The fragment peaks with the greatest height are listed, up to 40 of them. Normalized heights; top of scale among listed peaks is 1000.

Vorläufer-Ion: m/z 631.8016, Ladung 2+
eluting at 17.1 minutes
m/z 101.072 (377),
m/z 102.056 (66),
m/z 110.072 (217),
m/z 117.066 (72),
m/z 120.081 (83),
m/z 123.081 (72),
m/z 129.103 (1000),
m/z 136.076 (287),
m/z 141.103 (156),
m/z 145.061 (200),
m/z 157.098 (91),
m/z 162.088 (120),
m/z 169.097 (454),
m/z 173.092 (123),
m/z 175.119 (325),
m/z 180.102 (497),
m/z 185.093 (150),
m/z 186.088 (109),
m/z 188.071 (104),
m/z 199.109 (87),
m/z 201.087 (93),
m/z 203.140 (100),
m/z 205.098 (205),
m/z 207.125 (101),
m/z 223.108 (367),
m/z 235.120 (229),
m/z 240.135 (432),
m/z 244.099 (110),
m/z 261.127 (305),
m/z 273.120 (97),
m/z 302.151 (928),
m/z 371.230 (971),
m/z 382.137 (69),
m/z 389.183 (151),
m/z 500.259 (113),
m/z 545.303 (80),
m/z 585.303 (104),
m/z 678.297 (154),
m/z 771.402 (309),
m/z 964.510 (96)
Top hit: SGQGNPHPVSPW, secure
Modifications: none; Formula: C56H79N17O17; Theoretical neutral mass: 1261.5840 Da; Explained intensity: 26%; Backbone bonds with an ion: 6 of 11; Species: Nitrospira moscoviensis; Neutral mass: 1261.589 Da; Stretches of unproven order: S1-G2, G4-H7, P8-V9
Ions assigned: Q immonium at 101.07, H immonium at 110.07, a2 at 117.07, b2 at 145.06, y1 at 205.10, b3 at 273.12, y2 at 302.15, y3 at 389.18, y5 at 585.30, b7 at 678.30

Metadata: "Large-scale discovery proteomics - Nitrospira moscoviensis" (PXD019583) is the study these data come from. The material is from Nitrospira moscoviensis. Cleavage enzyme: trypsin. Which instrument? Q Exactive.